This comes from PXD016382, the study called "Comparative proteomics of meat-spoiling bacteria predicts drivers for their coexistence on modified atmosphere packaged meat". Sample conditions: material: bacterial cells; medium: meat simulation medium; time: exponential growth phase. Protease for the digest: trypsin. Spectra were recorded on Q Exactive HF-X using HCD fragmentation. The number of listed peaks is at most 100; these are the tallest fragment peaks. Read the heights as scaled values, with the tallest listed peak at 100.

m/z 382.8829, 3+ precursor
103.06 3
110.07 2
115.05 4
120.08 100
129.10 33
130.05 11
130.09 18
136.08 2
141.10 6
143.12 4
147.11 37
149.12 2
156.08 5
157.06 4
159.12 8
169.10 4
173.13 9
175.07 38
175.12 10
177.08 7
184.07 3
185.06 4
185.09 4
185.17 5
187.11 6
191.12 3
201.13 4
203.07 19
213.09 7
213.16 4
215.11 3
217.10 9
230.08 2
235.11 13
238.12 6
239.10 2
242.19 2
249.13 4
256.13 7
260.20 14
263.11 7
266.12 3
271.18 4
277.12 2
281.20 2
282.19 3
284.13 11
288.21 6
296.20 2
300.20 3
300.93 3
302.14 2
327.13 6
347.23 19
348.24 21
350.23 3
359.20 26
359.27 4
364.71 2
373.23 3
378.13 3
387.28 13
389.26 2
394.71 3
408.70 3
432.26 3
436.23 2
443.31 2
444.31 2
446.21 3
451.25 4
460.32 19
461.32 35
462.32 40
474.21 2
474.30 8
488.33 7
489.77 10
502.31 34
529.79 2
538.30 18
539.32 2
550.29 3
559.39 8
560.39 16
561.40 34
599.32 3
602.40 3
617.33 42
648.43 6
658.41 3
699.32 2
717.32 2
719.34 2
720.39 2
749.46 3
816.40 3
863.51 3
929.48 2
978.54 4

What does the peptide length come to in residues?
The peptide is 10 residues long.

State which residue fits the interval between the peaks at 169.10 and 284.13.
The interval measures 115.03 and matches aspartate (D), residue mass 115.03.

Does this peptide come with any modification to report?
No, there is none to report.

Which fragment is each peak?
120.08 imm. F, 147.11 y1, 129.10 y1-H2O, 359.20 y9^3, 130.09 y1-NH3, 538.30 y9^2, 260.20 y2, 284.13 b3, 489.77 y8^2, 474.30 y4, 256.13 a3, 141.10 a2, 327.13 PDN internal, 169.10 b2, 978.54 y8, 359.27 y3, 863.51 y7, 602.40 y5, 749.46 y6, 266.12 b3-H2O, 432.26 y7^2, 242.19 y2-H2O, 474.21 PDNF internal, 529.79 y9-NH3^2

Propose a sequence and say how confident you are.
#1 APDNFKDVLK (almost certain)